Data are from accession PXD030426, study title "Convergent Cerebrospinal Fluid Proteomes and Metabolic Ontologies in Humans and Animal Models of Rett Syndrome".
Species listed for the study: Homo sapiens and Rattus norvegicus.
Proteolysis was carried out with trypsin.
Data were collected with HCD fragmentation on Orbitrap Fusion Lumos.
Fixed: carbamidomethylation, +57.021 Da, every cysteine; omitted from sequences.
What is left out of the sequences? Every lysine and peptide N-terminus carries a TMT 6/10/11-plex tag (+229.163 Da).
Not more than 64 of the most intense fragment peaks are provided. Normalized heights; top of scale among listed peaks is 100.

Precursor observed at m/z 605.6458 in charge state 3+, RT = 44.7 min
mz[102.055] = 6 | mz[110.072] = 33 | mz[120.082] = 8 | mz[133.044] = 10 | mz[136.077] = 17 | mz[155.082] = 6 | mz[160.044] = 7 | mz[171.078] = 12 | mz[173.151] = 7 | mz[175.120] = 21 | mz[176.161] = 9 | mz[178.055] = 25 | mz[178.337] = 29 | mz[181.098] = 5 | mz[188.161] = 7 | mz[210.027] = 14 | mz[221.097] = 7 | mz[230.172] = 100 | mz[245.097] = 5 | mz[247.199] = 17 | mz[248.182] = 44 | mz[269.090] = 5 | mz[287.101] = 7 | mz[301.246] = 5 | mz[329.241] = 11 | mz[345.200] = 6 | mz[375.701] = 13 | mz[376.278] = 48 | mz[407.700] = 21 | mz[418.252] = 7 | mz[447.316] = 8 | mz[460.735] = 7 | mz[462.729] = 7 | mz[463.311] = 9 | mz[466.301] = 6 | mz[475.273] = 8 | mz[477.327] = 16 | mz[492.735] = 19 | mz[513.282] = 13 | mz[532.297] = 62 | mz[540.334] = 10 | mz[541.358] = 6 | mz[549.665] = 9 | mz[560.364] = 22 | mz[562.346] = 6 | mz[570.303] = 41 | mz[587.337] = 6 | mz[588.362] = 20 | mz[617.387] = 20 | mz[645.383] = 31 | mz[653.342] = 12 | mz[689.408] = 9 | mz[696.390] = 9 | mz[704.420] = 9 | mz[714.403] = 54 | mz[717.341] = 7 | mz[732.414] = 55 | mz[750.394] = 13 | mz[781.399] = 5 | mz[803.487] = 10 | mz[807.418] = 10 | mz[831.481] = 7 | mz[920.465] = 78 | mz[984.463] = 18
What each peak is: 175.120 y1, 513.282 y5, 570.303 y6, 717.341 y7, 407.700 y8(2+), 984.463 y10, 492.735 y10(2+), 418.252 b2, 475.273 b3, 532.297 b4, 645.383 b5, 732.414 b6, 831.481 b7, 653.342 y7-CH4SO, 750.394 y8-CH4SO, 375.701 y8-CH4SO(2+), 807.418 y9-CH4SO, 920.465 y10-CH4SO, 460.735 y10-CH4SO(2+), 714.403 b6-H2O, 617.387 a5, 704.420 a6, 803.487 a7, 230.172 tag ion
Proposed sequence: STGGISVP[Oxidation]GPM[Oxidation]GPSGPR
Confidence: 70%